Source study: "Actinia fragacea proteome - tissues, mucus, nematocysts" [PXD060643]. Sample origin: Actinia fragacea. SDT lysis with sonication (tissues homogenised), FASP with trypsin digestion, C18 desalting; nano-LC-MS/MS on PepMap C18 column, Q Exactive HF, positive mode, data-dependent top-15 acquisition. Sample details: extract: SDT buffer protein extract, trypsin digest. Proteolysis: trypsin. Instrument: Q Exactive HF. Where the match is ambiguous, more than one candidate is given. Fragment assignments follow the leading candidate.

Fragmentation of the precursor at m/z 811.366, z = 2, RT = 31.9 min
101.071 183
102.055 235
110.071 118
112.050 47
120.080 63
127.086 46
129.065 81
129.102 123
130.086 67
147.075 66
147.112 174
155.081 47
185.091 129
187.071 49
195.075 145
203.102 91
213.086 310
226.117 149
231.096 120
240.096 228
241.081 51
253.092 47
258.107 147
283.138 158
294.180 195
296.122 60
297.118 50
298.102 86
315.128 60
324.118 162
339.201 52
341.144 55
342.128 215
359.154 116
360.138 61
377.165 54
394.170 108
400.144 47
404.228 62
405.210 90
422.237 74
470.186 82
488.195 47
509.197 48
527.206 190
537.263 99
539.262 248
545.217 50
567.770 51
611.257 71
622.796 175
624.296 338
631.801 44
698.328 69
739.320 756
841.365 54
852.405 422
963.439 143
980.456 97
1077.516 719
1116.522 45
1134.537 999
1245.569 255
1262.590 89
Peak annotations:
* 147.112 = y1+
* 294.180 = y2+
* 422.237 = y3+
* 537.263 = y4+
* 624.296 = y5+
* 739.320 = y6+
* 852.405 = y7+
* 980.456 = y8+
* 1077.516 = y9+
* 539.262 = y9++
* 1134.537 = y10+
* 567.770 = y10++
* 1262.590 = y11+
* 631.801 = y11++
* 231.096 = b2+
* 360.138 = b3+
* 488.195 = b4+
* 545.217 = b5+
* 129.102 = y1-H2O+
* 130.086 = y1-NH3+
* 404.228 = y3-H2O+
* 405.210 = y3-NH3+
* 963.439 = y8-NH3+
* 1116.522 = y10-H2O+
* 1245.569 = y11-NH3+
* 622.796 = y11-H2O++
* 213.086 = b2-H2O+
* 342.128 = b3-H2O+
* 470.186 = b4-H2O+
* 527.206 = b5-H2O+
* 102.055 = a1+
* 203.102 = a2+
* 127.086 = int. GP-CO
* 155.081 = int. GP
* 226.117 = int. PQ
* 240.096 = int. EQ-H2O
* 258.107 = int. EQ
* 283.138 = int. QGP
* 297.118 = int. EQG-H2O
* 315.128 = int. EQG
* 339.201 = int. PQI
* 341.144 = int. TEQ-H2O
* 359.154 = int. TEQ
* 101.071 = imm Q
* 120.080 = imm F
Leading candidate: ETEQGPQIDSDQFK (prob. 90%)
Molecular formula: C68H104N18O28; Calculated mass: 1620.7267 Da; Cleavages seen: 12 of 13; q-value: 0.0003; Protein match: Retinal dehydrogenase 1-like (LOC116289168, A0A6P8HH62); Residues: 326-339